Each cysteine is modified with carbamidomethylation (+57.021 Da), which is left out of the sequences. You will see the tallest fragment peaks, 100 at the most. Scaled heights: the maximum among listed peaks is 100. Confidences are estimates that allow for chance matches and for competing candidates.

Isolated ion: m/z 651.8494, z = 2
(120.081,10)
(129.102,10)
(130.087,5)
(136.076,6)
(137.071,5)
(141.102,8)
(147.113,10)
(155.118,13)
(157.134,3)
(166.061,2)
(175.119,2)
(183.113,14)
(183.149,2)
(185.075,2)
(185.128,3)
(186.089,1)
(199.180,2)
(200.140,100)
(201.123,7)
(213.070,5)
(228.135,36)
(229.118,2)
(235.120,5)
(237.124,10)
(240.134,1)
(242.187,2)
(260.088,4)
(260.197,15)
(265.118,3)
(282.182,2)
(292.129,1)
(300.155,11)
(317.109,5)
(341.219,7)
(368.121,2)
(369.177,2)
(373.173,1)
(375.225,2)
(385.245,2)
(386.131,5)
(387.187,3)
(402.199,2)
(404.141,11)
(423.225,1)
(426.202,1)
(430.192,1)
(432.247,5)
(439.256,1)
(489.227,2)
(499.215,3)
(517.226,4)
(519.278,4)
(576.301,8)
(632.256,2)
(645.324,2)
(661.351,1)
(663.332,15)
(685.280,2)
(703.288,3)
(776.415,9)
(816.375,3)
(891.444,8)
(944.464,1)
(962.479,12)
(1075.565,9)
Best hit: NIIADISGSGDIK, almost certain, 99%
PTMs: none
Chemical formula: C55H95N15O21
Calculated monoisotopic mass: 1301.6827 Da
Explained intensity: 71%
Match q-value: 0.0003
Source protein: Putative auto-transporter adhesin head GIN domain-containing protein (TDE_2419, Q73JJ9)
Protein's organism: Treponema denticola
Order taken from the database: N1-I2
Identified fragments: 147.113 = y1; 260.197 = y2; 375.225 = y3; 432.247 = y4; 519.278 = y5; 576.301 = y6; 663.332 = y7; 776.415 = y8; 891.444 = y9; 962.479 = y10; 1075.565 = y11; 228.135 = b2; 341.219 = b3; 129.102 = y1-H2O; 130.087 = y1-NH3; 242.187 = y2-H2O; 645.324 = y7-H2O; 944.464 = y10-H2O; 200.140 = a2; 157.134 = int IA-CO; 183.113 = int IS-H2O; 185.128 = int IA; 201.123 = int IS; 229.118 = int DI; 260.088 = int SGD; 300.155 = int IAD; 317.109 = int GSGD; 373.173 = int DISG; 387.187 = int ADIS

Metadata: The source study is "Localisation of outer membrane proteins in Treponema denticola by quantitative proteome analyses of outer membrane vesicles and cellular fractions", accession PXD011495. The sample material stems from Treponema denticola ATCC 35405. The sample: strain: ATCC 35405. Proteins were digested with trypsin. Fragmentation was carried out by HCD, with Q Exactive as the instrument.